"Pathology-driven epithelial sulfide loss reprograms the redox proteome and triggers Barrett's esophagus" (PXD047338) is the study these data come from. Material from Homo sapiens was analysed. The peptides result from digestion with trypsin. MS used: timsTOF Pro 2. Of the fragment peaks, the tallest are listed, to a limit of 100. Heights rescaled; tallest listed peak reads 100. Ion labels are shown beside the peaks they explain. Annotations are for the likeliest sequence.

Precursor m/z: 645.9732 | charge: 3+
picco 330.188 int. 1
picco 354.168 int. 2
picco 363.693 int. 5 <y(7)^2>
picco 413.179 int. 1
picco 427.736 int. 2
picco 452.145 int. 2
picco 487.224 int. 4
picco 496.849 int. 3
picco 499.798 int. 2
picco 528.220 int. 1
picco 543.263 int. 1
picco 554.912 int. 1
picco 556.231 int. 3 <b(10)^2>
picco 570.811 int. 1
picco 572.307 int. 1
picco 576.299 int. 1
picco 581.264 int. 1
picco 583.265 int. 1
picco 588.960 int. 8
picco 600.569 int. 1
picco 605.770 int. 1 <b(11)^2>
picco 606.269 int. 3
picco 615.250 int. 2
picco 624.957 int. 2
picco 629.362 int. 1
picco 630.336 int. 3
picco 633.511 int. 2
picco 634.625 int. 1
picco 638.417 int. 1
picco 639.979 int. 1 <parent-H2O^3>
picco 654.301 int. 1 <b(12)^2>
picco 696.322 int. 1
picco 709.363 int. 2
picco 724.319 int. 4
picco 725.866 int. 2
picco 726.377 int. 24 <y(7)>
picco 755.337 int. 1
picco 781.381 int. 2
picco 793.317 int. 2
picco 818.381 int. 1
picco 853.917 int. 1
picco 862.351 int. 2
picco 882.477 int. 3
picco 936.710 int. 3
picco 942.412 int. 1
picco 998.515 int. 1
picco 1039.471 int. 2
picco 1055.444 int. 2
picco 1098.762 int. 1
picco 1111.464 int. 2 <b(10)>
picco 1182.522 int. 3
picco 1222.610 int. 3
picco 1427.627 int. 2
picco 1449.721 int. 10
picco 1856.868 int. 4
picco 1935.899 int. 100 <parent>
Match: YSKWGGSSEEVPGGPWGR
Estimated probability: 0.60
Lower-ranked matches: something unlisted (0.40)
Observed mass: 1934.898 Da